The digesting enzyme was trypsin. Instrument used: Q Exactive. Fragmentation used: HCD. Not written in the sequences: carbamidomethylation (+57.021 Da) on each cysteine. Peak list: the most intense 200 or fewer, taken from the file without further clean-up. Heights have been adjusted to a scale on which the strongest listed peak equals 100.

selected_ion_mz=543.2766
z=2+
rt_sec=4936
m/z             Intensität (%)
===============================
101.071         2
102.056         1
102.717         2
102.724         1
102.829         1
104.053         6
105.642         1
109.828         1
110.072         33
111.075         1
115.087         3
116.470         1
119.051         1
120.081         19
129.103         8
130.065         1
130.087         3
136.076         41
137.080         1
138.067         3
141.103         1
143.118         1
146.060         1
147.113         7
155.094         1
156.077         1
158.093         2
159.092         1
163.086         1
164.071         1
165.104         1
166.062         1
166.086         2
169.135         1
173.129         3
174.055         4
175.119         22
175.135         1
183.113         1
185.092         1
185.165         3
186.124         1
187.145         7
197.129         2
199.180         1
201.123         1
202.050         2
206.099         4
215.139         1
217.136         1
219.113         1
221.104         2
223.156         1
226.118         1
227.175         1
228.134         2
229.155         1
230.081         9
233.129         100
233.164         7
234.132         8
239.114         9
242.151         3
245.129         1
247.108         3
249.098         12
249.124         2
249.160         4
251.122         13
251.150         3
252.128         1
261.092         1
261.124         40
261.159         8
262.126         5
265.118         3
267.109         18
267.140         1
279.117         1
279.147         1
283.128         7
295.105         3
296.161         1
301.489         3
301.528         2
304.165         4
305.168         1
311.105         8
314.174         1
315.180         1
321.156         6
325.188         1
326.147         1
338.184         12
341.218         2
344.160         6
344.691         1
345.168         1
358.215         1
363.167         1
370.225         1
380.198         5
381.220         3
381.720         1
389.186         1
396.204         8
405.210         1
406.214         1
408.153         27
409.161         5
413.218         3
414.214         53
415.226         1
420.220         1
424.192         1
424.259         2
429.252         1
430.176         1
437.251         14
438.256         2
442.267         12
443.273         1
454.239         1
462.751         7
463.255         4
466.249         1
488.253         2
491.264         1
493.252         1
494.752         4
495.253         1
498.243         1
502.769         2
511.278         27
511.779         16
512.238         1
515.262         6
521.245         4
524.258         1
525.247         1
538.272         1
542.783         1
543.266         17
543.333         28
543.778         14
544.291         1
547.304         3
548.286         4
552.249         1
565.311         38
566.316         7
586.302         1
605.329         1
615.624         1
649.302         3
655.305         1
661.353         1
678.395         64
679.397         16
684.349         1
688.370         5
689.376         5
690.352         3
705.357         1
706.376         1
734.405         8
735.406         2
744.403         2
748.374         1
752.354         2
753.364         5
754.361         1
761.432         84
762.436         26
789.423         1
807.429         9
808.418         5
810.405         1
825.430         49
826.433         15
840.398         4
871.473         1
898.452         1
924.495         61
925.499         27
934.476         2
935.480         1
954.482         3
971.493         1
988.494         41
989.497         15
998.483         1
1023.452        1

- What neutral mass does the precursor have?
  The value is 1084.539 Da, the product of (m/z − 1.00728) and 2.

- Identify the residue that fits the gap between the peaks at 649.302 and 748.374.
  Gap of 99.072 observed, consistent with residue mass 99.068 for valine (V).

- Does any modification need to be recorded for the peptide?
  Yes (oxidation on M3).

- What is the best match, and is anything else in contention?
  PYM(+15.99)IQVYR, high, 99%

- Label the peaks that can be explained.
  175.119 [y1], 338.184 [y2], 437.251 [y3], 565.311 [y4], 678.395 [y5], 825.430 [y6], 413.218 [y6++], 988.494 [y7], 494.752 [y7++], 261.124 [b2], 521.245 [b4], 649.302 [b5], 748.374 [b6], 158.093 [y1-NH3], 321.156 [y2-NH3], 547.304 [y4-H2O], 548.286 [y4-NH3], 761.432 [y6-CH4SO], 381.220 [y6-CH4SO++], 924.495 [y7-CH4SO], 462.751 [y7-CH4SO++], 344.160 [b3-CH4SO], 233.129 [a2], 493.252 [a4], 511.278 [p-CH4SO++], 228.134 [int(QV)], 242.151 [int(IQ)], 311.105 [int(YM(+15.99))], 341.218 [int(IQV)], 389.186 [int(M(+15.99)IQ)], 424.192 [int(YM(+15.99)I)], 488.253 [int(M(+15.99)IQV)], 552.249 [int(YM(+15.99)IQ)], 101.071 [immonium Q], 104.053 [immonium M], 136.076 [immonium Y], 137.080 [immonium Y M+1], 234.132 [a2 M+1], 262.126 [b2 M+1], 381.720 [y6-CH4SO++ M+1], 438.256 [y3 M+1], 463.255 [y7-CH4SO++ M+1], 495.253 [y7++ M+1], 511.779 [p-CH4SO++ M+1], 566.316 [y4 M+1], 679.397 [y5 M+1], 762.436 [y6-CH4SO M+1], 826.433 [y6 M+1], 925.499 [y7-CH4SO M+1], 989.497 [y7 M+1]